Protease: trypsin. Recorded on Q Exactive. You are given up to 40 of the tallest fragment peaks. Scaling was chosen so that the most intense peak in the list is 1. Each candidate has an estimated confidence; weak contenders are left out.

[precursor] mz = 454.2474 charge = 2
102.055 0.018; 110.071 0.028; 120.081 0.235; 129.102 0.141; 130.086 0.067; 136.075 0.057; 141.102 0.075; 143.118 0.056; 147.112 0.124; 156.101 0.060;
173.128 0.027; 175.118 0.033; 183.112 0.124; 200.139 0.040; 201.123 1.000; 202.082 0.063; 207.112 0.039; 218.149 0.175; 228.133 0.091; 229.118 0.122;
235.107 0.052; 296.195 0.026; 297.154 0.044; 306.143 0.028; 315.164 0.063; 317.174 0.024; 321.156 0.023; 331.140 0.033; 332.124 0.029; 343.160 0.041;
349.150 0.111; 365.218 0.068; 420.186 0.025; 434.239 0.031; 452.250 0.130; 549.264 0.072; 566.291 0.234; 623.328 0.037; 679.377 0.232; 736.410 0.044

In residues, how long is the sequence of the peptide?
8 residues.

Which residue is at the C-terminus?
Lysine [K].

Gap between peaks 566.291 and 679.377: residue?
The two peaks differ by 113.086; this matches leucine or isoleucine (L/I), residue mass 113.084.

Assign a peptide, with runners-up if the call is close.
DLINSFAK
Reliability: 99%
Could also be: none

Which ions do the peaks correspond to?
a2+ 201.12, F immonium 120.08, y5+ 566.29, y6+ 679.38, y2+ 218.15, y1-H2O+ 129.10, y4+ 452.25, y1+ 147.11, b2+ 229.12, internal NSF 349.15, internal IN 228.13, y5-NH3+ 549.26, y3+ 365.22, y1-NH3+ 130.09, internal INS 315.16, internal NS 202.08, internal SF 235.11, internal INS-H2O 297.15, y2-H2O+ 200.14, internal SF-CO 207.11, internal NSF-H2O 331.14, y4-H2O+ 434.24, internal SFA 306.14, internal NSFA 420.19

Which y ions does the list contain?
y1, y2, y3, y4, y5 and y6.

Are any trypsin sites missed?
Missed sites: 0.

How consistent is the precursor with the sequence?
-0.9 ppm, based on a calculated m/z of 454.2478.

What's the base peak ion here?
The peak at m/z 201.123 is assigned to a2+, which represents the first 2 residues (DL), charge 1+, minus CO.